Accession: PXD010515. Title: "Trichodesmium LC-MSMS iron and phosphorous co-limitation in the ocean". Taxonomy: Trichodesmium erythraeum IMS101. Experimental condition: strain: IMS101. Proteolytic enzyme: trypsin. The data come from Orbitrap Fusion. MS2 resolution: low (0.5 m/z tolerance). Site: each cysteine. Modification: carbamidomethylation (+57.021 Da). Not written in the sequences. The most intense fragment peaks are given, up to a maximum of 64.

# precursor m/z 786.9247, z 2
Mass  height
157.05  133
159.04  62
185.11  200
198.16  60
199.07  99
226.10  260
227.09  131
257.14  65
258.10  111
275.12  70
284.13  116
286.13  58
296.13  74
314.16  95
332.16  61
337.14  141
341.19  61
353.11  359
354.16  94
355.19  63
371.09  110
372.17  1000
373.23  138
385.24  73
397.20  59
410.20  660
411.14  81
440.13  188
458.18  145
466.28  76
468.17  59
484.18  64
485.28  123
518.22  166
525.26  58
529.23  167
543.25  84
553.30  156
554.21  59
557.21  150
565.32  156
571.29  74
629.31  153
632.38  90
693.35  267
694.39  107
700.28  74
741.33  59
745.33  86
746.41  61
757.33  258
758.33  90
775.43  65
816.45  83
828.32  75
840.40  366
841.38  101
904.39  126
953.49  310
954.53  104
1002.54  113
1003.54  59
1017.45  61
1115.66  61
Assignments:
* 157.05 = a2
* 159.04 = immonium W
* 185.11 = b2
* 257.14 = y2-H2O
* 258.10 = y2-NH3
* 275.12 = y2
* 286.13 = a3
* 296.13 = b3-H2O
* 314.16 = b3
* 353.11 = b4-H2O
* 371.09 = b4
* 372.17 = y3
* 373.23 = y3 isotope
* 440.13 = b5-H2O
* 458.18 = b5
* 468.17 = y4-NH3
* 485.28 = y4
* 543.25 = a6
* 553.30 = b6-H2O
* 571.29 = b6
* 632.38 = y5
* 745.33 = y6
* 757.33 = b7
* 758.33 = b7 isotope
* 816.45 = y7
* 828.32 = b8
* 1002.54 = y8
* 1003.54 = y8 isotope
* 1115.66 = y9
Proposed peptides:
* SPEGSIWAIFIPQK, 0.99
Theoretical neutral mass: 1571.8348 Da
Error: +0.0 ppm
Intensity explained: 47%
Bond coverage: 11 of 13
Protein's organism: Trichodesmium erythraeum
Precursor neutral mass: 1571.835 Da
Stretches of unproven order: S1-P2, Q13-K14